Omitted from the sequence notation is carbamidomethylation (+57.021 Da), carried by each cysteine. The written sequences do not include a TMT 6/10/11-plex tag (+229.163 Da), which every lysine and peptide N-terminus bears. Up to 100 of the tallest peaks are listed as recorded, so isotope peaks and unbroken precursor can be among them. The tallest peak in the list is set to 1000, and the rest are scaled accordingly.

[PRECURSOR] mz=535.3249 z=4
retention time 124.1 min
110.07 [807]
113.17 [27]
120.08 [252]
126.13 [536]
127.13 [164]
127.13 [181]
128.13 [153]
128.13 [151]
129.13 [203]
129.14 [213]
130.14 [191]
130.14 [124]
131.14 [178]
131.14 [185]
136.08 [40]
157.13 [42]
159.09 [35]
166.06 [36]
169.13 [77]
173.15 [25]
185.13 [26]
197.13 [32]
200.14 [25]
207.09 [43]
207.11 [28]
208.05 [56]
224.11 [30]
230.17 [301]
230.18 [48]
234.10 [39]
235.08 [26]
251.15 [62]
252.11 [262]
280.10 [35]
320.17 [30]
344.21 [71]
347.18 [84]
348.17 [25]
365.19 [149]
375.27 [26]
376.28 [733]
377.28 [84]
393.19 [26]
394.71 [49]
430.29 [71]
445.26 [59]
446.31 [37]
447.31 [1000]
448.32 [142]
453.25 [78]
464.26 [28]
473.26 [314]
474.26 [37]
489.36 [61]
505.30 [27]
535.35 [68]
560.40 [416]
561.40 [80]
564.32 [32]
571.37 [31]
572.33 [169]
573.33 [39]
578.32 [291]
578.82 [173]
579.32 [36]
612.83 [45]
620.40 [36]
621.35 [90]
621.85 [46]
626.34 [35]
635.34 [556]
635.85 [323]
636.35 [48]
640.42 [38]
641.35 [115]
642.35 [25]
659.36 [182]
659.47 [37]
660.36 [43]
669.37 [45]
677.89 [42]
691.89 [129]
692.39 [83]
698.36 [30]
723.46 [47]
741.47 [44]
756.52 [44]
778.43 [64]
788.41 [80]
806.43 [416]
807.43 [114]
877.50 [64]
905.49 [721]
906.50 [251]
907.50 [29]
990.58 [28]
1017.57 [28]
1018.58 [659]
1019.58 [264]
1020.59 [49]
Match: NEVSFVIHNLPVLAK
Estimated probability: 0.99
Calculated mass: 2137.2665 Da
Bond coverage: 14 of 14
Protein: Selenide, water dikinase 1 (SEPHS1, P49903)
Protein's organism: Homo sapiens
Observed mass: 2137.270 Da
Matched peaks:
y1 376.28
y2 447.31
y3 560.40
y4 659.47
y5 756.52
b1 344.21
b2 473.26
b3 572.33
b4 659.36
b5 806.43
b6 905.49
b7 1018.58
b8++ 578.32
b9++ 635.34
b10++ 691.89
y2-NH3 430.29
b4-H2O 641.35
b5-H2O 788.41
b9-H2O++ 626.34
a2 445.26
a5 778.43
a6 877.50
a7 990.58
LA-CO internal 157.13
PV-CO internal 169.13
LA internal 185.13
PV internal 197.13
HN-CO internal 224.11
IH internal 251.15
HN internal 252.11
IHN internal 365.19
VIHN internal 464.26
imm(H) 110.07
imm(F) 120.08
tag ion 230.17
reporter 126.13
reporter 127.13
reporter 127.13
reporter 128.13
reporter 128.13
reporter 129.13
reporter 129.14
reporter 130.14
reporter 130.14
reporter 131.14
reporter 131.14
y1 13C 377.28
y2 13C 448.32
b2 13C 474.26
y3 13C 561.40
b3 13C 573.33
b8++ 13C 578.82
b8++ 13C2 579.32
b9++ 13C 635.85
b9++ 13C2 636.35
b4-H2O 13C 642.35
b4 13C 660.36
b10++ 13C 692.39
b5 13C 807.43
b6 13C 906.50
b6 13C2 907.50
b7 13C 1019.58
b7 13C2 1020.59

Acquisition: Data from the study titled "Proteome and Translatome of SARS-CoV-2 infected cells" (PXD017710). The material is from Homo sapiens. The sample: run type: fraction series; material: cells; fraction: 7. Digestion: trypsin. Acquired on Q Exactive HF with HCD.